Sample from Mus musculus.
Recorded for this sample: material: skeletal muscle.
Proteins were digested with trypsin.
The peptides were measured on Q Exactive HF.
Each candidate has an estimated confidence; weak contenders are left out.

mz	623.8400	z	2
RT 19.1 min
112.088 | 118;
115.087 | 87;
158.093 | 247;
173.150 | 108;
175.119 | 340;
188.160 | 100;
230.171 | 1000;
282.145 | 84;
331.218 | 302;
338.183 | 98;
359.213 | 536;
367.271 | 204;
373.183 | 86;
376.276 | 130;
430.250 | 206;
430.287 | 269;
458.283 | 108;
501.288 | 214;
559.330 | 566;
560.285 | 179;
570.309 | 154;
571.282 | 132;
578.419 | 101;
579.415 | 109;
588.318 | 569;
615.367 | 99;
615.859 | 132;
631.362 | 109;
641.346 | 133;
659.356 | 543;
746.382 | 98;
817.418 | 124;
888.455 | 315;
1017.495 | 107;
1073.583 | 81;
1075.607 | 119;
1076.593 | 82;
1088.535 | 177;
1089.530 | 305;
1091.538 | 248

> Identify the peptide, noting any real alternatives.
(+229.16)-EAASAPTTGGR (very likely)

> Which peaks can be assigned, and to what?
230.171: whole tag
588.318: b4+
659.356: b5+
359.213: b1+
175.119: y1+
888.455: y10+
331.218: a1+
158.093: y1-NH3+
501.288: b3+
430.250: b2+
570.309: b4-H2O+
641.346: b5-H2O+
571.282: y6-NH3+
817.418: y9+
112.088: imm(R-NH3)
631.362: a5+
746.382: y8+
373.183: y4-NH3+

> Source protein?
UPF0690 protein C1orf52 homolog (Q9CWU4), residues 36 to 46; number of other genes with the same peptide: 1.

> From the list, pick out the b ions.
b1, b2, b3, b4 and b5.